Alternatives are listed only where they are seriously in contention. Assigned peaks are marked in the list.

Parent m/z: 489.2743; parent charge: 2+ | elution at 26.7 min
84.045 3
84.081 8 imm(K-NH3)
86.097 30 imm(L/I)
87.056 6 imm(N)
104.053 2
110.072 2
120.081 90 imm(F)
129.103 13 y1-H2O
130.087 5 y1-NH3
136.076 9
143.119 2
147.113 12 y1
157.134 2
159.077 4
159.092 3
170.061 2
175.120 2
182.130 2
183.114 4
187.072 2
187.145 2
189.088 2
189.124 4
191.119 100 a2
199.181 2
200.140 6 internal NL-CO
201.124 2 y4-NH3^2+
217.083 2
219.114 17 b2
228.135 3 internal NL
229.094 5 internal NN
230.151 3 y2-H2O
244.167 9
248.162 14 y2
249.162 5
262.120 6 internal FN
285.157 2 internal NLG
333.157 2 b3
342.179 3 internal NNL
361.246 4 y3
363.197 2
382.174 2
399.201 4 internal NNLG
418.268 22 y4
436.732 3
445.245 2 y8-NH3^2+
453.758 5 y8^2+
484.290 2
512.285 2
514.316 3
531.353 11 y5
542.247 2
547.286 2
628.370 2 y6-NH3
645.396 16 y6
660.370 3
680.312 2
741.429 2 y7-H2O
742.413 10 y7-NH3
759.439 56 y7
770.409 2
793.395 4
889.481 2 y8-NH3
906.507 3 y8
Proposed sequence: AFNNLGLTK
Reliability: firm, 99%
PTMs: none
Theoretical neutral mass: 976.5342 Da
Precursor error: -0.1 ppm
Explained intensity: 83%
Bond coverage: 8 of 8
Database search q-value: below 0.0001
Neutral mass: 976.534 Da
Residues the ladder does not order: none

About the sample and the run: Sample details: organism: mouse cecal microbiota; treatment: 100% U-13C glucose labelling; medium: deoxygenated M9 medium with 0.3 g/L sodium thioglycolate; setting: anaerobic incubation. The proteins had been digested by trypsin. Recorded with HCD fragmentation (instrument: Orbitrap Fusion Lumos).